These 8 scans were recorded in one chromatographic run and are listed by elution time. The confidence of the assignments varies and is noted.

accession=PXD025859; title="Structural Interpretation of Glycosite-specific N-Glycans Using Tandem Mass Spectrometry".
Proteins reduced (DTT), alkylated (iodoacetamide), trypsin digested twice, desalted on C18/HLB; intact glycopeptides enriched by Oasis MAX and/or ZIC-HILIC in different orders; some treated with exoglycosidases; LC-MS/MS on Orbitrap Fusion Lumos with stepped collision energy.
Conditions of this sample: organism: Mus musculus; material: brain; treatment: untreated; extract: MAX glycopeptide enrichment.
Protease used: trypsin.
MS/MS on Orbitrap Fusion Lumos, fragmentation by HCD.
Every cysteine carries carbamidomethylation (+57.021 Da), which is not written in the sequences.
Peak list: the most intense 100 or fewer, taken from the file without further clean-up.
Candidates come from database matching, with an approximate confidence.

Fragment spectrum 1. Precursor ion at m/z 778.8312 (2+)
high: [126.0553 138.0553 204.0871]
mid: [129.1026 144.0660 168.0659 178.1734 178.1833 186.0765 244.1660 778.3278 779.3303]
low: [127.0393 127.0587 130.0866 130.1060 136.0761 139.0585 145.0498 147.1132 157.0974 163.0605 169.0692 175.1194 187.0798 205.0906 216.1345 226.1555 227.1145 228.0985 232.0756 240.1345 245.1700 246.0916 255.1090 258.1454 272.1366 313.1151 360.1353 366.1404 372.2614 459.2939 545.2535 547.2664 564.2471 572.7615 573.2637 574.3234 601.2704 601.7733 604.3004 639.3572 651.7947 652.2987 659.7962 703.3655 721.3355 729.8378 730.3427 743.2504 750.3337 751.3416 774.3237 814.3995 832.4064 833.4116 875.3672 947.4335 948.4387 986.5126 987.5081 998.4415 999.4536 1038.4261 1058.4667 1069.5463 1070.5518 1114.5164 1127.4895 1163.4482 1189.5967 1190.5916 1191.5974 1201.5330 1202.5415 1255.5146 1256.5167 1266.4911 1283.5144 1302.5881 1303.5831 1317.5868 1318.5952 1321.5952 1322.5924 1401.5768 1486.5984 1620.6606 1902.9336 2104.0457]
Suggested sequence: GVTGS(+79.97)QDEEDSKPK (confidence 99%)
What each peak is: a2 (129.1026); y1-NH3 (130.0866); a2 13C (130.1060); y1 (147.1132); b2 (157.0974); y2-H2O (226.1555); b3-H2O (240.1345); y2 (244.1660); y2 13C (245.1700); b3 (258.1454); y3 (372.2614); y4 (459.2939); y10-H3PO4++ (572.7615); y10-H3PO4++ 13C (573.2637); y5 (574.3234); y11-H3PO4++ (601.2704); y11-H3PO4++ 13C (601.7733); y12-H3PO4++ (651.7947); y12-H3PO4++ 13C (652.2987); y6 (703.3655); precursor-H3PO4++ (729.8378); precursor-H3PO4++ 13C (730.3427); y7-H2O (814.3995); y7 (832.4064); y7 13C (833.4116); y8 (947.4335); y8 13C (948.4387); y9-NH3 (1058.4667); y11-H3PO4 (1201.5330); y11-H3PO4 13C (1202.5415); y12-H3PO4 (1302.5881); y12-H3PO4 13C (1303.5831)

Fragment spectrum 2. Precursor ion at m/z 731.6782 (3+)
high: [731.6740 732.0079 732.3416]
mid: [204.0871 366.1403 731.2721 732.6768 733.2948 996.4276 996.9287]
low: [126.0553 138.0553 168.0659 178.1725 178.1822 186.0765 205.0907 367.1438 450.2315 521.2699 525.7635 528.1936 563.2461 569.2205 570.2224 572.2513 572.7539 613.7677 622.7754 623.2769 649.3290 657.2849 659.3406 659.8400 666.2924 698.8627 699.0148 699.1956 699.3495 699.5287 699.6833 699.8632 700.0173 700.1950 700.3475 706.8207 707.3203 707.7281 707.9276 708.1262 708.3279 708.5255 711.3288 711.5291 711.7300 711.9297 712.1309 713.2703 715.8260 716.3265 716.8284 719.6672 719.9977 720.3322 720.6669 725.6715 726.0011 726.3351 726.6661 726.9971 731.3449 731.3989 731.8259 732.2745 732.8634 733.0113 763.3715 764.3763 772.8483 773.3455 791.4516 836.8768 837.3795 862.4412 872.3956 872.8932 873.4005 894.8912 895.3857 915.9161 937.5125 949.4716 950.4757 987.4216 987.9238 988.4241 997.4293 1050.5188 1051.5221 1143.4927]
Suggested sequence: KEDS(+79.97)KTSTSVTSVNQASTSR (confidence 25%); KEDSKTS(+79.97)TSVTSVNQASTSR (confidence 20%); KEDSKT(+79.97)STSVTSVNQASTSR (confidence 15%); KEDSKTST(+79.97)SVTSVNQASTSR (confidence 15%)
Localization is not certain.
What each peak is for the first candidate: y4 (450.2315); y5 (521.2699); y10++ (525.7635); b10-H2O++ (563.2461); b10++ (572.2513); b10++ 13C (572.7539); b11-H2O++ (613.7677); b11++ (622.7754); b11++ 13C (623.2769); y6 (649.3290); b12-H2O++ (657.2849); b12++ (666.2924); precursor-H3PO4+++ (699.0148); precursor-H3PO4+++ 13C (699.3495); precursor-H3PO4+++ 13C2 (699.6833); precursor-H3PO4+++ 13C3 (700.0173); b13-H2O++ (706.8207); b13-H2O++ 13C (707.3203); b13++ (715.8260); b13++ 13C (716.3265); b13++ 13C2 (716.8284); precursor-H2O+++ (725.6715); precursor-NH3+++ (726.0011); precursor-NH3+++ 13C (726.3351); precursor-NH3+++ 13C2 (726.6661); precursor-NH3+++ 13C3 (726.9971); precursor+++ (731.6740); precursor+++ 13C (732.0079); precursor+++ 13C2 (732.3416); precursor+++ 13C3 (732.6768); y7 (763.3715); y7 13C (764.3763); b14++ (772.8483); b14++ 13C (773.3455); b15++ (836.8768); b15++ 13C (837.3795); y8 (862.4412); b16++ (872.3956); b16++ 13C (872.8932); b16++ 13C2 (873.4005); b17++ (915.9161); y9 (949.4716); y9 13C (950.4757); y10 (1050.5188); y10 13C (1051.5221); b10 (1143.4927)

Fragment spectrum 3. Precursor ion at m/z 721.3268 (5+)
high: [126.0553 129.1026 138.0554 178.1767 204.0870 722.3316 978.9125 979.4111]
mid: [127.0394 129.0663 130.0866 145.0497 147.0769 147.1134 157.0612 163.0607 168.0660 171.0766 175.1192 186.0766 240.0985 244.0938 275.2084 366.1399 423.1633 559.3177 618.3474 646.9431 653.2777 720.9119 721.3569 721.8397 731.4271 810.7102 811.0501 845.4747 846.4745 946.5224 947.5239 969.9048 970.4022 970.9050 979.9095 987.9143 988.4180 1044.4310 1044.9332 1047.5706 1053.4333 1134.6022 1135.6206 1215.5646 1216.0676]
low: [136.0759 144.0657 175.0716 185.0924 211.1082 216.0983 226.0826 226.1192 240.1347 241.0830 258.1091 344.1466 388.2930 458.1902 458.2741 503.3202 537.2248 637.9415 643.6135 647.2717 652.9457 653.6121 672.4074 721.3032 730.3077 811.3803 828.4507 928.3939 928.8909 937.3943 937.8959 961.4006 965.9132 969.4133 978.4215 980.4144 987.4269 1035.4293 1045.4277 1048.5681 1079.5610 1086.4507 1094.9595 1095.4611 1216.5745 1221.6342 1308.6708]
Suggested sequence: EQHQHSDLDSN(+0.98)QTHSAGTMTSSSSTTNIDDLKK selected as M+1 (confidence 50%); EQHQ(+0.98)HSDLDSNQTHSAGTMTSSSSTTNIDDLKK selected as M+1 (confidence 35%)
What each peak is for the first candidate: y1-H2O (129.1026); y1-NH3 (130.0866); y1 (147.1134); internal SAG (216.0983); b2-H2O (240.0985); b2-NH3 (241.0830); b2 (258.1091); y2 (275.2084); internal DLD (344.1466); y3 (388.2930); b7-NH3++ (423.1633); internal NIDD (458.1902); y4 (503.3202); b9-NH3++ (537.2248); y5 (618.3474); y6 (731.4271); y7-NH3 (828.4507); y7 (845.4747); y7 13C (846.4745); b17-H2O++ (928.3939); b17-H2O++ 13C (928.8909); b17++ (937.3943); b17++ 13C (937.8959); y8 (946.5224); y8 13C (947.5239); b18-H2O++ (978.9125); b18-H2O++ 13C (979.4111); b18-H2O++ 13C2 (979.9095); b18-H2O++ 13C3 (980.4144); b18++ (987.9143); b18++ 13C (988.4180); b19-H2O++ (1044.4310); b19-H2O++ 13C (1044.9332); b19-H2O++ 13C2 (1045.4277); y9 (1047.5706); y9 13C (1048.5681); b19++ (1053.4333); b20-H2O++ (1094.9595); b20-H2O++ 13C (1095.4611); y10 (1134.6022); y11 (1221.6342); y12 (1308.6708)

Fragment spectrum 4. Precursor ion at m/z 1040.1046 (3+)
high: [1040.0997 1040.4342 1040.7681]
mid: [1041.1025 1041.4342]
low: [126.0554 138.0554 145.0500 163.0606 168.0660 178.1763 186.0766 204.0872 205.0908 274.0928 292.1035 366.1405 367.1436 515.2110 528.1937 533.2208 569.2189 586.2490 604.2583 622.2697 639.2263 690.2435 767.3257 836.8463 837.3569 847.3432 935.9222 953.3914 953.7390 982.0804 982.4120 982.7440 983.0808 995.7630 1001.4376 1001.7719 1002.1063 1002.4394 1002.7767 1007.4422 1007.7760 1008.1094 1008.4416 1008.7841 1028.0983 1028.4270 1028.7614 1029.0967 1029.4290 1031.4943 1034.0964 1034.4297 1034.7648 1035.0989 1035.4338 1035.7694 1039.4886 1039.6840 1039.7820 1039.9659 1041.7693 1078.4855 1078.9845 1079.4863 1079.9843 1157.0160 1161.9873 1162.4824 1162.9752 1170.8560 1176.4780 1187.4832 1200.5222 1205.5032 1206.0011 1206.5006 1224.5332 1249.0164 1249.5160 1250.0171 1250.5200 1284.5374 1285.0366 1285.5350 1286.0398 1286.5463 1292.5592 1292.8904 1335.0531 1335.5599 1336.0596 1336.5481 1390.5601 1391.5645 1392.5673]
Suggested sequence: SSSSTTASSS(+79.97)PSTVVHSAHSEAADSTEMGDK (confidence 95%)
What each peak is: b6-H2O (533.2208); b7-H2O (604.2583); b7 (622.2697); y7 (767.3257); y16++ (836.8463); y18++ (935.9222); y9 (953.3914); y29+++ (982.0804); y29+++ 13C (982.4120); y29+++ 13C2 (982.7440); y29+++ 13C3 (983.0808); precursor-H3PO4+++ (1007.4422); precursor-H3PO4+++ 13C (1007.7760); precursor-H3PO4+++ 13C2 (1008.1094); precursor-H3PO4+++ 13C3 (1008.4416); precursor-H2O+++ (1034.0964); precursor-H2O+++ 13C (1034.4297); precursor-H2O+++ 13C2 (1034.7648); precursor-H2O+++ 13C3 (1035.0989); precursor+++ (1040.0997); precursor+++ 13C (1040.4342); precursor+++ 13C2 (1040.7681); precursor+++ 13C3 (1041.1025); y21++ (1078.4855); y21++ 13C (1078.9845); y21++ 13C2 (1079.4863); y21++ 13C3 (1079.9843); y22++ (1161.9873); y22++ 13C (1162.4824); y22++ 13C2 (1162.9752); b24++ (1176.4780); y23++ (1205.5032); y23++ 13C (1206.0011); y23++ 13C2 (1206.5006); y24++ (1249.0164); y24++ 13C (1249.5160); y24++ 13C2 (1250.0171); y24++ 13C3 (1250.5200); y25++ (1284.5374); y25++ 13C (1285.0366); y25++ 13C2 (1285.5350); y25++ 13C3 (1286.0398); b27++ (1335.0531); b27++ 13C (1335.5599); b27++ 13C2 (1336.0596)

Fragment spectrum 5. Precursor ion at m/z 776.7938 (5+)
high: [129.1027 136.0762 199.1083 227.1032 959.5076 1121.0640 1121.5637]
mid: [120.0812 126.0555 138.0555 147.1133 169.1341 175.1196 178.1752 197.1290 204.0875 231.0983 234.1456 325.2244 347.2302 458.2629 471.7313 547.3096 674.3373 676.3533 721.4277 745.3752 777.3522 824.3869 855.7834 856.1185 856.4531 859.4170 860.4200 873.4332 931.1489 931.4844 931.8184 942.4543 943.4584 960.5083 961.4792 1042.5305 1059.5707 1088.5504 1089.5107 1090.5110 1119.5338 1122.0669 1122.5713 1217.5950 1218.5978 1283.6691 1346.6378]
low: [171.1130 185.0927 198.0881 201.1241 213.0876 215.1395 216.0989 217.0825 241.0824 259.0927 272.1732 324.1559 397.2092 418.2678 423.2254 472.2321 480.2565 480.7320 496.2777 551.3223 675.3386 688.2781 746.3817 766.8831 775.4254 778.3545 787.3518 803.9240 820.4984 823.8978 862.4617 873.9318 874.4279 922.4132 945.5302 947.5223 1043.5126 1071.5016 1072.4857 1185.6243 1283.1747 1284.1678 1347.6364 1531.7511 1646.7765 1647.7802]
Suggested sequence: KTEVSEANTEPEPVKPEGLVVNGKEEEPSVEEALSK selected as M+1 (confidence 90%)
What each peak is: y1-H2O (129.1027); y1 (147.1133); y4-NH3++ (201.1241); y2 (234.1456); internal PEP (324.1559); internal PVK (325.2244); y3 (347.2302); internal PEGL (397.2092); y4 (418.2678); internal PEPV (423.2254); b4 (458.2629); b9-H2O++ (471.7313); b9-H2O++ 13C (472.2321); y9++ (480.2565); b9++ (480.7320); internal PEGLV (496.2777); y5 (547.3096); internal PEPVK (551.3223); b6 (674.3373); b6 13C (675.3386); y6 (676.3533); b7 (745.3752); b7 13C (746.3817); b8 (859.4170); b8 13C (860.4200); y8 (862.4617); b26+++ (931.1489); b26+++ 13C (931.4844); b26+++ 13C2 (931.8184); b9-H2O (942.4543); b9-H2O 13C (943.4584); y9 (959.5076); y9 13C (960.5083); b10-H2O (1071.5016); b10-NH3 (1072.4857); y10 (1088.5504); b10 (1089.5107); b10 13C (1090.5110); y11 (1217.5950); y11 13C (1218.5978); y12 (1346.6378); y12 13C (1347.6364); y14 (1531.7511)

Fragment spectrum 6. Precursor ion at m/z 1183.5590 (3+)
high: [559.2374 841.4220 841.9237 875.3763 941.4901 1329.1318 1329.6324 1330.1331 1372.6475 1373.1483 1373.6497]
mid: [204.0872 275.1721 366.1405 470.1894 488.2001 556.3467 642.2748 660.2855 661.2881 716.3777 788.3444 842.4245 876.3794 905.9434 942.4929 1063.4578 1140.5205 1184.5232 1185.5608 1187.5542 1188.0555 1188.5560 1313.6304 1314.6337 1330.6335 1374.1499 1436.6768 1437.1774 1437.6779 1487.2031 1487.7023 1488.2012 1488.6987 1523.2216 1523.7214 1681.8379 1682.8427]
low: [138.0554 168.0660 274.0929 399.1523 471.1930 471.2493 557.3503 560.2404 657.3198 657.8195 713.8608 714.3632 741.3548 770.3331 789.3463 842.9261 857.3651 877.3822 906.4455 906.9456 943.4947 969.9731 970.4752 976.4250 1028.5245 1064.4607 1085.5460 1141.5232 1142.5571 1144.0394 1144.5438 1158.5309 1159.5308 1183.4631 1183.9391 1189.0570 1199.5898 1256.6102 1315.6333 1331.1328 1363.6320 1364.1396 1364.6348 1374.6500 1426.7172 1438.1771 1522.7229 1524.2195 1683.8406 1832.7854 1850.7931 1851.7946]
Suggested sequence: no reliable match

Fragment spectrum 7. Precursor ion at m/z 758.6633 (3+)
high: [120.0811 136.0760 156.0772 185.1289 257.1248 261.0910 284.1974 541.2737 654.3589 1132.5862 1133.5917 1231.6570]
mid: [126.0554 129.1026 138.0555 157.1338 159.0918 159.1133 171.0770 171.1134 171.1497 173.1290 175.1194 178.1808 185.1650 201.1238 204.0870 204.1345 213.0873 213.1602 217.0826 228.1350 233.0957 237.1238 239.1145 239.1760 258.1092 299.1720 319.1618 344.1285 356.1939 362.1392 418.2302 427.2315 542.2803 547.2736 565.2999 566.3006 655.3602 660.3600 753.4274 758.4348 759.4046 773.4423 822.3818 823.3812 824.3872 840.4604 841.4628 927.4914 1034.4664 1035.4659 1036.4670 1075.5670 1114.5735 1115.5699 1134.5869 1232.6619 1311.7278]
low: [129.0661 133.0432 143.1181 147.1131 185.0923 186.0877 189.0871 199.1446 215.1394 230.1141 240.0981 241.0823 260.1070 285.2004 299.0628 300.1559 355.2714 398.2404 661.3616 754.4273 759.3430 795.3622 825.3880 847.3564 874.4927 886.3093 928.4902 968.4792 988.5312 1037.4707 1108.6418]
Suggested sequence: METYCNSGSTDTSSVINAVTH (confidence 99%)
What each peak is: y2++ (129.0661); Imm-C(cam) (133.0432); Imm-Y (136.0760); y1 (156.0772); a2 (233.0957); y2-H2O (239.1145); y2 (257.1248); b2 (261.0910); internal INA (299.1720); b3-H2O (344.1285); y3 (356.1939); b3 (362.1392); internal VINA (398.2404); y4 (427.2315); y5 (541.2737); y5 13C (542.2803); y6 (654.3589); y6 13C (655.3602); y7 (753.4274); y7 13C (754.4273); y8 (840.4604); y8 13C (841.4628); b7 (886.3093); y9 (927.4914); y9 13C (928.4902)

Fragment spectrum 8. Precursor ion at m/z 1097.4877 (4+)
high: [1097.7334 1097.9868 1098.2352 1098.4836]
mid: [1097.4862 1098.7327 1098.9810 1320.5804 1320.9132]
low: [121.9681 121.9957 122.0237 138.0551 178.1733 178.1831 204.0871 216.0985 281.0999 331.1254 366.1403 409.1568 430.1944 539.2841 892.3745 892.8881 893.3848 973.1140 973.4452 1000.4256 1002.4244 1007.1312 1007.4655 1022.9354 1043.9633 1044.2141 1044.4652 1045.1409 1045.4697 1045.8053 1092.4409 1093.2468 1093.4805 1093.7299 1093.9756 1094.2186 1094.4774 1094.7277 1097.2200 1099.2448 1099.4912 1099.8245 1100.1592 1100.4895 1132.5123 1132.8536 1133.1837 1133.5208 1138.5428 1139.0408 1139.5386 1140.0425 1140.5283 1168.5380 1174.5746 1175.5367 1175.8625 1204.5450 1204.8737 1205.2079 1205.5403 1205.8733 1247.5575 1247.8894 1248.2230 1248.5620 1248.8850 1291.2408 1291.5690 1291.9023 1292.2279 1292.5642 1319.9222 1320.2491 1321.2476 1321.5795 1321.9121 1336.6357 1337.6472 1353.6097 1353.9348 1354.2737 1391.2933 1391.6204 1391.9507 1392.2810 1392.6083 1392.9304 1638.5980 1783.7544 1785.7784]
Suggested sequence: SQN(+0.98)VSMESEVYDTPENIVHGSGSQLFDHVAECLGDFMEK (confidence 45%)
What each peak is: b2 (216.0985); b3 (331.1254); b4 (430.1944); b10 (1092.4409); precursor-NH3++++ (1093.2468); precursor++++ (1097.4862); precursor++++ 13C (1097.7334); precursor++++ 13C2 (1097.9868); precursor++++ 13C3 (1098.2352); y35+++ (1319.9222); y35+++ 13C (1320.2491); y35+++ 13C2 (1320.5804); y35+++ 13C3 (1320.9132); y24-H2O++ (1336.6357); y37+++ (1391.2933); y37+++ 13C (1391.6204); y37+++ 13C2 (1391.9507); y37+++ 13C3 (1392.2810)